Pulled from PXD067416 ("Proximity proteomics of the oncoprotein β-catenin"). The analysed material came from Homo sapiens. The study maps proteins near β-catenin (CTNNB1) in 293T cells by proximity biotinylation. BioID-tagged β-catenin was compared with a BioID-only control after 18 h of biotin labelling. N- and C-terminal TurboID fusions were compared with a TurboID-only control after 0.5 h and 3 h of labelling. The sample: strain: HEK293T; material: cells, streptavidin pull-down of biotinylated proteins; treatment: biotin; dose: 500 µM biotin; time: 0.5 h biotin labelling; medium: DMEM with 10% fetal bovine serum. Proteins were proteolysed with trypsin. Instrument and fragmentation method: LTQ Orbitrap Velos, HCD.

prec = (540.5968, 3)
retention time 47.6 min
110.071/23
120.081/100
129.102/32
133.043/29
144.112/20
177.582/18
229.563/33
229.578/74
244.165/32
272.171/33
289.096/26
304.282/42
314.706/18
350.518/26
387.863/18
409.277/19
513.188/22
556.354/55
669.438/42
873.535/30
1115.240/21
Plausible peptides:
1) C(cam)GAPNC(cam)SGFLGVRPK (good)
Molecular formula: C68H110N22O20S2
Bonds covered: 5 of 14
Labelled peaks:
mz,ion
120.08,F immonium
556.35,y5
669.44,y6
129.10,y1-H2O
244.17,y2
873.54,y8
133.04,a1
289.10,b3